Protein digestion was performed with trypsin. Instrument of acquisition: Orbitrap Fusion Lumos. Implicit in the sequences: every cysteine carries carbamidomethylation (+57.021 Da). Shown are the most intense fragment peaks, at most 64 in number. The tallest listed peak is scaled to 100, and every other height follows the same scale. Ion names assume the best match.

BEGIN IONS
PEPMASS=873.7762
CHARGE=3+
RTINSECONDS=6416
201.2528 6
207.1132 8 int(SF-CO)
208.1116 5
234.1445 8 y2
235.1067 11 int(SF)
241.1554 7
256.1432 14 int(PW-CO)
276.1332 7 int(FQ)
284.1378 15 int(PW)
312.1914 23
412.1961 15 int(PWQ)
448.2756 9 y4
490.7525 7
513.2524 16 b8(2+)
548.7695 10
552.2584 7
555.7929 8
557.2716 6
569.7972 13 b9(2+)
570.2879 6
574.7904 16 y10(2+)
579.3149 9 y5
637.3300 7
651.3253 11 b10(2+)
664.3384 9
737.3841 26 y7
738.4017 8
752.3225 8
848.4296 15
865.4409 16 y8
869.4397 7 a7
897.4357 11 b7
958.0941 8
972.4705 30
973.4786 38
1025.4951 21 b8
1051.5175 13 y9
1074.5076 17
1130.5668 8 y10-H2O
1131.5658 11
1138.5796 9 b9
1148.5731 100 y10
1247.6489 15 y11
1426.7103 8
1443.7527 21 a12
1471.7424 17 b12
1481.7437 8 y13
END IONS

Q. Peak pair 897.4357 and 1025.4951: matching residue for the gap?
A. The gap comes to 128.0594. The residue that fits is glutamine (Q), residue mass 128.0586.

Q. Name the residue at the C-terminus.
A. Residue: lysine (K).

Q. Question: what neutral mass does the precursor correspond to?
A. 2618.307 Da, which is the difference m/z − 1.00728 multiplied by 3.

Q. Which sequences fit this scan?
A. RKAFCSFQIYAVPWQGTMTLSK
How sure: very high
Next best: none